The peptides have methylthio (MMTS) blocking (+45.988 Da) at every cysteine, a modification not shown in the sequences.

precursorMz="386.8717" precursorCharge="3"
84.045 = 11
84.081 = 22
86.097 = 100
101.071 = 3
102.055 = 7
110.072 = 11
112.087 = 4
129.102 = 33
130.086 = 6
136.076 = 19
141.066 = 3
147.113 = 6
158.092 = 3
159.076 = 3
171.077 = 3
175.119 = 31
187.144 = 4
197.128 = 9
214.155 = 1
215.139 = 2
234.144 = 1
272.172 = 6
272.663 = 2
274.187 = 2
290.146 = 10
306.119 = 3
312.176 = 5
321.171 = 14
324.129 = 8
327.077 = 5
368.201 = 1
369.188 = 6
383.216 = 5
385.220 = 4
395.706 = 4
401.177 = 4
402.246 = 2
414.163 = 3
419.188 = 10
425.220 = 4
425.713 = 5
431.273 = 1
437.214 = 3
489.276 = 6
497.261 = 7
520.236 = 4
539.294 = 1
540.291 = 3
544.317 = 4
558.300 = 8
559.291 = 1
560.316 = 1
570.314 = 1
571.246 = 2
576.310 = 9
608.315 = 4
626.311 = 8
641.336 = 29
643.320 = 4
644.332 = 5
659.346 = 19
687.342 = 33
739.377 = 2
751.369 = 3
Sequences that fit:
1. YKQLENAHR (99%)
Modifications: none
Chemical formula: C50H79N17O15
Calculated mass: 1157.5942 Da
Precursor mass error: -0.8 ppm
Share of listed intensity explained: 47%
Backbone bonds with an ion: 6 of 8
Protein match: tRNA pseudouridine synthase 1 (PUS1, Q12211)
Position in protein: 276-284
Species: Saccharomyces cerevisiae
Order not fixed by the main ion series: Y1-Q3
Labelled peaks:
  86.097 Imm-L/I
  175.119 y1
  84.081 Imm-K-NH3
  136.076 Imm-Y
  84.045 Imm-E-H2O
  110.072 Imm-H
  626.311 y5
  102.055 Imm-E
  497.261 y4
  489.276 y8-H2O(2+)
  644.332 b5-H2O
  383.216 y3
  425.713 y7-NH3(2+)
  312.176 y2
  425.220 y7-H2O(2+)
  112.087 Imm-R-NH3
  158.092 y1-NH3
  101.071 Imm-Q
  739.377 y6

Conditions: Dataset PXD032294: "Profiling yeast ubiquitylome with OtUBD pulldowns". The sample analysed here came from Saccharomyces cerevisiae. The enzyme used for digestion was trypsin. The measurements were made on Q Exactive.